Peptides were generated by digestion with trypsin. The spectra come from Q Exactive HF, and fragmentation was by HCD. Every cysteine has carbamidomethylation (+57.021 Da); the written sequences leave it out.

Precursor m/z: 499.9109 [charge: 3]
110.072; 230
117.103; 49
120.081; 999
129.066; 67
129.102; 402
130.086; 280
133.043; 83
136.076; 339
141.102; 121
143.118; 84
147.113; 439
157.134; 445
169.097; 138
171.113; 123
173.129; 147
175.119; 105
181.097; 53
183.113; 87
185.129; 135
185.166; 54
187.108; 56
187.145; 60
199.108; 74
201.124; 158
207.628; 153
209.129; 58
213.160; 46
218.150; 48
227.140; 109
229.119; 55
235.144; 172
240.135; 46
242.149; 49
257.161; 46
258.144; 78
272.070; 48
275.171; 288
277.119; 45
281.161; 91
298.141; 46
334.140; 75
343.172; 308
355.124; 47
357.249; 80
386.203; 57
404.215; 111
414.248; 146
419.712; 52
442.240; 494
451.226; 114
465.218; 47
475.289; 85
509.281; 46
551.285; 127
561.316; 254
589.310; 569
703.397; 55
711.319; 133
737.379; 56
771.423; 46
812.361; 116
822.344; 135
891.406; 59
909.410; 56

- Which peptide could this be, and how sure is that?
  ARDVFPTCFEGAK
Probability correct: 99%

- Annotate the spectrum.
  imm. F = 120.08, int. GA = 129.07, y1-H2O+ = 129.10, y1-NH3+ = 130.09, imm. C(cam) = 133.04, y1+ = 147.11, int. PT-CO = 171.11, int. PT-H2O = 181.10, int. PT = 199.11, y2-NH3+ = 201.12, y2+ = 218.15, y3-H2O+ = 257.16, y3-NH3+ = 258.14, y3+ = 275.17, int. FE = 277.12, int. FEG = 334.14, b3+ = 343.17, y4-H2O+ = 386.20, y4+ = 404.22, a4+ = 414.25, b4+ = 442.24, b8-H2O++ = 465.22, y5+ = 551.29, a5+ = 561.32, b5+ = 589.31, y6+ = 711.32, y7+ = 812.36, y8-H2O+ = 891.41, y8+ = 909.41

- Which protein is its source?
  Mitochondrial import receptor subunit TOM40 homolog (tomm-40, Q18090, Caenorhabditis elegans), residues 28 to 40.

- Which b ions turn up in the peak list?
  b3, b4 and b5.

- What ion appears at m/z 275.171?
  m/z 275.171, ion y3+, the last 3 residues (GAK), charge 1+.

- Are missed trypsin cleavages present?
  Missed cleavage count: 1; located after R2.